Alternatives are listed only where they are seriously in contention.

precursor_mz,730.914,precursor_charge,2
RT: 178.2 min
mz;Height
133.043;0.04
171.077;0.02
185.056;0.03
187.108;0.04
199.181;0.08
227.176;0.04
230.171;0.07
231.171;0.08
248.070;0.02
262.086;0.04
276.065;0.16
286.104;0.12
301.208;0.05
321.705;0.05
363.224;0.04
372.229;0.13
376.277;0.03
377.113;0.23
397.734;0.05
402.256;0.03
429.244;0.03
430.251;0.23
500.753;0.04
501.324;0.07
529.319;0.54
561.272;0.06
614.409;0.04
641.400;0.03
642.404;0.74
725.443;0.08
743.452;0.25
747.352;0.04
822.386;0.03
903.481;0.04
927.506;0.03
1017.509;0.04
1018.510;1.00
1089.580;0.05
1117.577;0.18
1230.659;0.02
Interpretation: [+229.1629]-AEVITC[+57.0215]DVLLV (high)
Modified residues: a TMT 6/10/11-plex tag on the N-terminus and carbamidomethylation on C6 | Formula: C62[13C]4H114N13[15N]O20S | Intensity explained: 83% | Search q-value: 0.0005 | Protein: Dihydrolipoyl dehydrogenase, mitochondrial (DLD, P09622) | Protein's organism: Homo sapiens | Cleavage: one end was not made by the enzyme | Stretches of unproven order: L10-V11
Identified fragments:
- y2, 231.171
- b1, 301.208
- b2, 430.251
- b3, 529.319
- b4, 642.404
- b5, 743.452
- b6, 903.481
- b7, 1018.510
- b8, 1117.577
- b9, 1230.659
- b5-H2O, 725.443
- a2, 402.256
- a3, 501.324
- a4, 614.409
- a8, 1089.580
- int LL-CO, 199.181
- int LL, 227.176
- int C[+57.0215]D-CO, 248.070
- int TC[+57.0215], 262.086
- int C[+57.0215]D, 276.065
- int TC[+57.0215]D, 377.113
- imm. C(cam), 133.043
- tag ion, 230.171

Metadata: Sample organism: Homo sapiens. Conditions of this sample: material: lung tissue; clinical group: never-smoker lung adenocarcinoma without EGFR or ALK alteration; extract: tryptic peptides, high-pH reversed-phase fraction, global proteome; fraction: 10. Enzymatic digestion was performed using trypsin. MS2 spectra: HCD, acquired on Q Exactive.